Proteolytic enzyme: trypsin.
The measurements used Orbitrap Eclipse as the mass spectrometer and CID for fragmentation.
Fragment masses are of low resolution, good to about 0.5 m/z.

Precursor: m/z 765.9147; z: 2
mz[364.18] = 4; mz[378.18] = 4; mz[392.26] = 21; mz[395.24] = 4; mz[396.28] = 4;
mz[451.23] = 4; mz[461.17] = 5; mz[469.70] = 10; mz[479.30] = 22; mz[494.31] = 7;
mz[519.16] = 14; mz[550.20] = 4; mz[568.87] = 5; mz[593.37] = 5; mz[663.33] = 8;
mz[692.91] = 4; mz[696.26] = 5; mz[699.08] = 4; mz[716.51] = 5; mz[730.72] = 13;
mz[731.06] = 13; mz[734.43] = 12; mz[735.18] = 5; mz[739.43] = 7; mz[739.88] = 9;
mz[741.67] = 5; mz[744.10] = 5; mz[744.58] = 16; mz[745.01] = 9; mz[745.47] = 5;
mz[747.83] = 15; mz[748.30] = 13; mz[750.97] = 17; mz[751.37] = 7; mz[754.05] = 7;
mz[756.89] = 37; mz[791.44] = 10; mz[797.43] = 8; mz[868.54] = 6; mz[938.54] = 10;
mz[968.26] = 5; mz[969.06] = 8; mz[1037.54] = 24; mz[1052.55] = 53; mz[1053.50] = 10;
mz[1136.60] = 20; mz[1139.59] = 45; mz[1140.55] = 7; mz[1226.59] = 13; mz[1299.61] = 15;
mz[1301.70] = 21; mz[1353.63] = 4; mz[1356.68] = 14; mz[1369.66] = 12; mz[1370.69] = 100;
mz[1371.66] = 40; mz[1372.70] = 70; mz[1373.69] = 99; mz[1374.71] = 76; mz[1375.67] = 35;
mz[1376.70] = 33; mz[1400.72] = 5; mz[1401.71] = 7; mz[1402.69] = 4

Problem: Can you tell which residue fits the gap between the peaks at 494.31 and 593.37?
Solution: The match is valine (V): gap 99.06, residue mass 99.07.

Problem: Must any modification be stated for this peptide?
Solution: Yes. Modification list: a TMTpro tag on the N-terminus.

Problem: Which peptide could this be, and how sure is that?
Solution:
* [TMTpro]-SSPSAGFVVYGR [99%]

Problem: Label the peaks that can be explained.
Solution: a1 (364.18), y3-17 (378.18), b1 (392.26), y3 (395.24), a2 (451.23), b2-18 (461.17), b2 (479.30), y4 (494.31), y5 (593.37), b4 (663.33), b5-18 (716.51), b5 (734.43), precursor-18^2+ (756.89), b6 (791.44), y7 (797.43), y8 (868.54), b7 (938.54), b8 (1037.54), y10 (1052.55), y10 M+1 (1053.50), b9 (1136.60), y11 (1139.59), y11 M+1 (1140.55), b10 (1299.61), b11 (1356.68)

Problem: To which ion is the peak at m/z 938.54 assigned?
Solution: Peak m/z 938.54 -> b7: the first 7 residues (SSPSAGF), charge 1+.